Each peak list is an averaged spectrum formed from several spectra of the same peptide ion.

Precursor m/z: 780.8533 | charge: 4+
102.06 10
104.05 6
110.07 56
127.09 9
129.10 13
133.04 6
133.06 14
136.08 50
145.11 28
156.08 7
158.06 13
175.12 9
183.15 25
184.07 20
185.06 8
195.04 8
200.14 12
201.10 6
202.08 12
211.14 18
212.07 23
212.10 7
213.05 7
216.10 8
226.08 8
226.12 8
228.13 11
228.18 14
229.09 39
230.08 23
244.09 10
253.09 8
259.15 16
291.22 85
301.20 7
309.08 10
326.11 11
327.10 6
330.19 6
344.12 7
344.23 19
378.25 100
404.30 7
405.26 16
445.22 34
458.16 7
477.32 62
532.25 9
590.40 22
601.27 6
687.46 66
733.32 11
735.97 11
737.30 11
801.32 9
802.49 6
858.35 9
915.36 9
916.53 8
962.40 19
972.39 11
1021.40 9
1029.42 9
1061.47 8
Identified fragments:
ion	m/z
y1	291.22
y2	378.25
y3	477.32
y4	590.40
y5	687.46
y5 2+	344.23
y6	802.49
y7	916.53
b1	259.15
b2	330.19
b3	445.22
b4	532.25
b6	733.32
b8	962.40
b9	1061.47
b12 2+	737.30
b13 2+	801.32
b14 2+	858.35
b15 2+	915.36
b16 2+	972.39
b17 2+	1029.42
b5-H2O	601.27
PL-CO internal	183.15
SN-H2O internal	184.07
NN-CO internal	201.10
SN internal	202.08
PL internal	211.14
DQ-CO internal	216.10
NN internal	229.09
ND internal	230.08
DQ internal	244.09
HD internal	253.09
NND internal	344.12
immonium H	110.07
immonium C(cam)	133.04
intact tag	145.11
Putative peptide: (+144.10)-NADSSNNDVC(+57.02)HDQNNNNFNDPLVSK(+144.10)
Confidence: very strong
Close rivals: none found
Molecular formula: C120[13C]6H194N40[15N]2O49S; Monoisotopic mass: 3119.3843 Da; Matched intensity: 71%

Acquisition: The sample was obtained from Plasmodium falciparum. Fragmentation = HCD.